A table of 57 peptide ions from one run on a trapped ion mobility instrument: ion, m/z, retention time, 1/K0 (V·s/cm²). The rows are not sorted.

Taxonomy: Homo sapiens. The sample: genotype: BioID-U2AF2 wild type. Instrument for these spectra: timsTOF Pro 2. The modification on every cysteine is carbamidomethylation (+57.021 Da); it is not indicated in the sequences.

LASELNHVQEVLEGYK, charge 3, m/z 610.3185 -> 1/K0 0.893, RT 72.5 min
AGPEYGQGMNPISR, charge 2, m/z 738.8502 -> 1/K0 1.013, RT 50.6 min
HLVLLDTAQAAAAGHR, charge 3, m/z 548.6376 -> 1/K0 0.886, RT 56.8 min
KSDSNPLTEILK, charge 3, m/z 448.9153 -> 1/K0 0.824, RT 63.8 min
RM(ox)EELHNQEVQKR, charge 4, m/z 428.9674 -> 1/K0 0.764, RT 24.8 min
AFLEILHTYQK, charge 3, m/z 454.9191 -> 1/K0 0.836, RT 66.7 min
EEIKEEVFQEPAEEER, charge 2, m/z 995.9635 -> 1/K0 1.179, RT 53.1 min
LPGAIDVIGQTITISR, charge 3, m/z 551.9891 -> 1/K0 0.847, RT 86.3 min
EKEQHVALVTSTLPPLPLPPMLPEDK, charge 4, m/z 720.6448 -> 1/K0 0.871, RT 91.9 min
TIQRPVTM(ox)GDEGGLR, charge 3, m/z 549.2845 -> 1/K0 0.868, RT 35.2 min
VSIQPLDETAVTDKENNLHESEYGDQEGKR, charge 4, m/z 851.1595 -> 1/K0 1.059, RT 56.2 min
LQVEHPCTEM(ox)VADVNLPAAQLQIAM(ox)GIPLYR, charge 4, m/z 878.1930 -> 1/K0 1.081, RT 89.7 min
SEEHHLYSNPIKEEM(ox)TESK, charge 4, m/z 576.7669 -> 1/K0 0.890, RT 32.7 min
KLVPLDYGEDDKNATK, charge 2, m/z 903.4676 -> 1/K0 1.132, RT 43.7 min
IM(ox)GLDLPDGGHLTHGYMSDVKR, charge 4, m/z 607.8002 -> 1/K0 0.947, RT 61.1 min
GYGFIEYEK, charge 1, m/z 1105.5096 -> 1/K0 1.420, RT 57.4 min
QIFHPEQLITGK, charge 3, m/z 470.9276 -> 1/K0 0.836, RT 62.3 min
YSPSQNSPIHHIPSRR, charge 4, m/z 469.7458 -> 1/K0 0.811, RT 28.8 min
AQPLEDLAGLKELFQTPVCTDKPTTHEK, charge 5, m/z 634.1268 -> 1/K0 0.872, RT 83.4 min
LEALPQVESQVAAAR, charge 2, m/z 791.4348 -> 1/K0 1.061, RT 65.3 min
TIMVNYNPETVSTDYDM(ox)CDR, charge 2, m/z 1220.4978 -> 1/K0 1.298, RT 67.9 min
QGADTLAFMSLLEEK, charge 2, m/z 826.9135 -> 1/K0 1.083, RT 93.6 min
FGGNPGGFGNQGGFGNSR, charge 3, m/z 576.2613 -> 1/K0 0.880, RT 54.0 min
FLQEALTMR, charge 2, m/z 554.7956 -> 1/K0 0.902, RT 62.0 min
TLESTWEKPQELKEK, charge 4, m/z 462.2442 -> 1/K0 0.824, RT 44.0 min
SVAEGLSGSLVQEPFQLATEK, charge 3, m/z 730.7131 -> 1/K0 0.959, RT 85.5 min
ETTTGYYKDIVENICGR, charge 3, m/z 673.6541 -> 1/K0 0.890, RT 68.8 min
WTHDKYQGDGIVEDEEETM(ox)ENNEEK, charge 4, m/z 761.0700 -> 1/K0 1.009, RT 46.1 min
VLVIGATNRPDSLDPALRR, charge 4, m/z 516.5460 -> 1/K0 0.857, RT 60.3 min
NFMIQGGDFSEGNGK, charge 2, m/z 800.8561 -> 1/K0 1.051, RT 60.8 min
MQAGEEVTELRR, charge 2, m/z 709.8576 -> 1/K0 1.039, RT 39.0 min
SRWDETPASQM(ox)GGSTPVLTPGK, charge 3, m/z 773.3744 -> 1/K0 0.934, RT 53.6 min
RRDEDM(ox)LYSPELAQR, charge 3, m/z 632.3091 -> 1/K0 0.890, RT 42.5 min
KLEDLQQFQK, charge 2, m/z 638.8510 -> 1/K0 0.969, RT 43.1 min
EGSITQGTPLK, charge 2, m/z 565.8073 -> 1/K0 0.911, RT 40.7 min
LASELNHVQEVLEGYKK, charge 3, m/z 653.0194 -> 1/K0 0.949, RT 65.3 min
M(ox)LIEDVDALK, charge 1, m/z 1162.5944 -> 1/K0 1.421, RT 62.1 min
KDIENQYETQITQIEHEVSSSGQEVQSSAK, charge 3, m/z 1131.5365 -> 1/K0 1.135, RT 76.6 min
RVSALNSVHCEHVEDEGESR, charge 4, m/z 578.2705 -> 1/K0 0.903, RT 30.6 min
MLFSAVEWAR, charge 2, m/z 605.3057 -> 1/K0 0.926, RT 78.7 min
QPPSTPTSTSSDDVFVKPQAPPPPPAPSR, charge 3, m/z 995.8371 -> 1/K0 1.135, RT 59.4 min
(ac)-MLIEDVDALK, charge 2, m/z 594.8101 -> 1/K0 0.945, RT 96.6 min
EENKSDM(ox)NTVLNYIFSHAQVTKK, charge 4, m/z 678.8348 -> 1/K0 0.915, RT 73.1 min
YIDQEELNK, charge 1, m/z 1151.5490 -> 1/K0 1.421, RT 37.5 min
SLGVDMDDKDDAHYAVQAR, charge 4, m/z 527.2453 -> 1/K0 0.900, RT 50.2 min
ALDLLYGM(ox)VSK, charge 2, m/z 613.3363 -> 1/K0 0.955, RT 67.1 min
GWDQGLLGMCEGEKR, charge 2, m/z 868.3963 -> 1/K0 1.162, RT 62.9 min
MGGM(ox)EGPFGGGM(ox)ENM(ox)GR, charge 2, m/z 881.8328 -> 1/K0 1.085, RT 41.0 min
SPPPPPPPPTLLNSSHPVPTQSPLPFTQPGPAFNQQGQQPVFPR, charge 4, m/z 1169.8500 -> 1/K0 1.052, RT 89.0 min
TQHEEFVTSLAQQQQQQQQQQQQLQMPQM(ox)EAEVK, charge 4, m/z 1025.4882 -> 1/K0 0.982, RT 63.5 min
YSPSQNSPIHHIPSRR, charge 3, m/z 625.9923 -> 1/K0 0.892, RT 28.6 min
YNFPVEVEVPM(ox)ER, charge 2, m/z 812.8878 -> 1/K0 1.054, RT 74.8 min
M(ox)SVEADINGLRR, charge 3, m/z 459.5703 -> 1/K0 0.811, RT 45.4 min
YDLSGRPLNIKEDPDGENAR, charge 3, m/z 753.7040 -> 1/K0 0.990, RT 51.6 min
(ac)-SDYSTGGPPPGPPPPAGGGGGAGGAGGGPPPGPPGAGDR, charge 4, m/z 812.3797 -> 1/K0 1.117, RT 60.8 min
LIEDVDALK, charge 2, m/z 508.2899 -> 1/K0 0.872, RT 57.6 min
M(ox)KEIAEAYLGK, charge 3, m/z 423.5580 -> 1/K0 0.829, RT 41.1 min